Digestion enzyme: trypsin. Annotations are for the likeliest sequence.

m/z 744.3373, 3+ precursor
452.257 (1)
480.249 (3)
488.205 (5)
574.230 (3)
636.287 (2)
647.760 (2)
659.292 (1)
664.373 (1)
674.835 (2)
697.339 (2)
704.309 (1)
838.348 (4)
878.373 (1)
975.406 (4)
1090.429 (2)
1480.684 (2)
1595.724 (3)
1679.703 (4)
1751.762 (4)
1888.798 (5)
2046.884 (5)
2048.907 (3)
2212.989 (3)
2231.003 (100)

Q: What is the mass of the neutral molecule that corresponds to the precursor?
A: Result 2229.990 Da; calc: (m/z − 1.00728) × 3.

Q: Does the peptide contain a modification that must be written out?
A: Yes, specifically carbamidomethylation on C8 and carbamidomethylation on C19.

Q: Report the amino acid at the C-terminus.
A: R = arginine.

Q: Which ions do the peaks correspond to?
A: y5 = 636.287 | y7 = 838.348 | y8 = 975.406 | y8^2+ = 488.205 | y9 = 1090.429 | y10^2+ = 574.230 | y11^2+ = 647.760 | y12^2+ = 704.309 | y15 = 1751.762 | y16 = 1888.798 | y18 = 2046.884 | b5 = 480.249 | b7 = 664.373 | b13^2+ = 697.339 | b14 = 1480.684 | b15 = 1595.724 | a5 = 452.257 | precursor = 2231.003

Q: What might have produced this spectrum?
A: ALASHALC(+57.02)IFGDHSDVMAC(+57.02)R - almost certain

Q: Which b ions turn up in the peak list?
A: b5, b7, b13, b14 and b15.

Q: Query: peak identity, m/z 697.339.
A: The ion at m/z 697.339 is b13^2+, corresponding to the first 13 residues (ALASHALCIFGDH), charge 2+.